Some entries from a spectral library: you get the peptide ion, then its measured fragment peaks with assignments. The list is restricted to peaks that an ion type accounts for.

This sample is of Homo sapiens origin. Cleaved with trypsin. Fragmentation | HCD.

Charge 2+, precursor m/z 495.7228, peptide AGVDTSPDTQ
101.071, int 207 [a2]
129.066, int 148 [b2]
130.050, int 690 [y1-17]
147.076, int 999 [y1]
228.135, int 153 [b3]
230.115, int 180 [y2-18]
231.099, int 86 [y2-17]
248.124, int 481 [y2]
272.125, int 80 [int. GVD]
296.124, int 112 [int. PDT-18]
314.136, int 221 [int. PDT]
343.161, int 143 [b4]
345.141, int 141 [y3-18]
401.167, int 120 [int. DTSP]
442.193, int 479 [y4-18]
460.204, int 517 [y4]
513.235, int 145 [b6-18]
529.226, int 127 [y5-18]
547.239, int 132 [y5]
Confidence: very strong, 99%

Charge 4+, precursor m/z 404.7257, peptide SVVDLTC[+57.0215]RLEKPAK
129.102, int 180 [y1-18]
130.086, int 45 [y1-17]
147.112, int 86 [y1]
159.112, int 999 [a2]
169.097, int 98 [b2-18]
187.107, int 301 [b2]
187.143, int 19 [int. LT-28]
201.123, int 138 [y2-17]
215.102, int 112 [int. VD]
215.139, int 11 [int. LT]
218.150, int 27 [y2]
229.117, int 22 [int. DL]
297.191, int 36 [y3-18]
315.202, int 202 [y3]
443.296, int 50 [y4]
492.276, int 14 [y8-18(2+)]
501.280, int 61 [y8(2+)]
542.798, int 36 [y9-18(2+)]
543.297, int 38 [y9-17(2+)]
551.804, int 225 [y9(2+)]
599.340, int 49 [y10-18(2+)]
608.347, int 314 [y10(2+)]
656.854, int 93 [y11-18(2+)]
665.859, int 523 [y11(2+)]
Confidence: very strong, 99%

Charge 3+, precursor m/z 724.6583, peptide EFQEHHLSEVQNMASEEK
101.071, int 491 [imm. Q]
102.055, int 254 [a1]
110.071, int 203 [imm. H]
120.081, int 274 [imm. F]
129.102, int 520 [y1-18]
130.086, int 221 [y1-17]
147.112, int 448 [y1]
217.082, int 170 [int. SE]
249.123, int 760 [a2]
258.144, int 291 [y2-18]
259.109, int 170 [b2-18]
276.156, int 348 [y2]
395.667, int 153 [b6-18(2+)]
452.209, int 128 [b7-18(2+)]
461.212, int 132 [b7(2+)]
492.229, int 566 [y4]
495.724, int 335 [b8-18(2+)]
504.729, int 216 [b8(2+)]
560.245, int 999 [b9-18(2+)]
563.266, int 740 [y5]
569.250, int 718 [b9(2+)]
609.778, int 229 [b10-18(2+)]
618.787, int 316 [b10(2+)]
673.805, int 216 [b11-18(2+)]
682.813, int 268 [b11(2+)]
694.306, int 489 [y6]
718.653, int 200 [p-18(3+)]
730.830, int 204 [b12-18(2+)]
731.327, int 257 [b12-17(2+)]
739.836, int 242 [b12(2+)]
790.325, int 371 [b6-18]
919.379, int 501 [y8-17]
921.413, int 192 [b7]
936.407, int 538 [y8]
939.424, int 131 [y16-18(2+)]
939.914, int 267 [b16-18(2+)]
1035.475, int 244 [y9]
1119.485, int 238 [b9-18]
1137.493, int 156 [b9]
1218.558, int 156 [b10-18]
1236.562, int 160 [b10]
1251.557, int 210 [y11]
Confidence: very strong, 99%